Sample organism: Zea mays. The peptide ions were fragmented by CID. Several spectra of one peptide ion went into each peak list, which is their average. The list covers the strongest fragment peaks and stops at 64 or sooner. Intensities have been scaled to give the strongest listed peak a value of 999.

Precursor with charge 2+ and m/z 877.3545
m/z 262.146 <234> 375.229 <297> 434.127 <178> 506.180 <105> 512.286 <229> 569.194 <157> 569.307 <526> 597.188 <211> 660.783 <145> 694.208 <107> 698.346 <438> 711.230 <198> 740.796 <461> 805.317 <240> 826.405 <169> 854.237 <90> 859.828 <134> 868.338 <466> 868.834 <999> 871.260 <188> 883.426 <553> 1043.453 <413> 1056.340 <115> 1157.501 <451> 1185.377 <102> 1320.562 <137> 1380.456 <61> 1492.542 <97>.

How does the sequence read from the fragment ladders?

The precursor m/z of 877.3545 at charge 2+ translates to a neutral mass of 1752.694 Da.

y ladder as read from the C-terminus, with water plus a proton (19.018) as the base:
y2 262.146: +243.128 = a gap that may be D + K, or R + S (this step gives no order)
y3 375.229: +113.083 = L/I
y4 512.286: +137.057 = H
y5 569.307: +57.021 = G
y6 698.346: +129.039 = E
y7 826.405: +128.059 = Q
y8 883.426: +57.021 = G
y? 1043.453: +160.027 = a gap that may be C + G (this step gives no order)
y? 1157.501: +114.048 = N
y? 1320.562: +163.061 = Y
Going from the last y ion to the whole peptide (MH+): 433.14 = a gap of unknown composition

The b ions, taken from the N-terminus, build up from a proton (1.007):
b? 434.127: +433.120 = a gap of unknown composition
b? 597.188: +163.061 = Y
b? 711.230: +114.042 = N
b? 871.260: +160.030 = a gap that may be C + G (this step gives no order)
b? 1056.340: +185.080 = a gap that may be A + N, or G + Q (this step gives no order)
b? 1185.377: +129.037 = E
b? 1492.542: +307.165 = a gap of unknown composition
Last b ion to MH+ minus water: 243.15 = a gap that may be R + S (this step gives no order)

So far the sequence reads [433.120]YN[160.030]GQEGHL[243.128], with masses in place of the unread parts. L is written for L/I.

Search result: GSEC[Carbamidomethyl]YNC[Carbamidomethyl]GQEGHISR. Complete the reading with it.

433.120 Da is GSEC[Carbamidomethyl], whose residues add up to 433.127.
160.030 Da is C[Carbamidomethyl], whose residues add up to 160.031.
243.128 Da is SR, whose residues add up to 243.133.
The peptide's calculated mass is 1752.694 Da.

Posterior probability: 99%
Ions assigned: {"262.146": "y2", "375.229": "y3", "434.127": "b4", "512.286": "y4", "569.194": "a5", "569.307": "y5", "597.188": "b5", "660.783": "y11^2", "694.208": "b6-NH3", "698.346": "y6", "711.230": "b6", "740.796": "y12^2", "805.317": "y13^2", "826.405": "y7", "854.237": "b7-NH3", "868.338": "prec-H2O^2", "868.834": "prec-NH3^2", "871.260": "b7", "883.426": "y8", "1043.453": "y9", "1056.340": "b9", "1157.501": "y10", "1185.377": "b10", "1320.562": "y11", "1492.542": "b13"}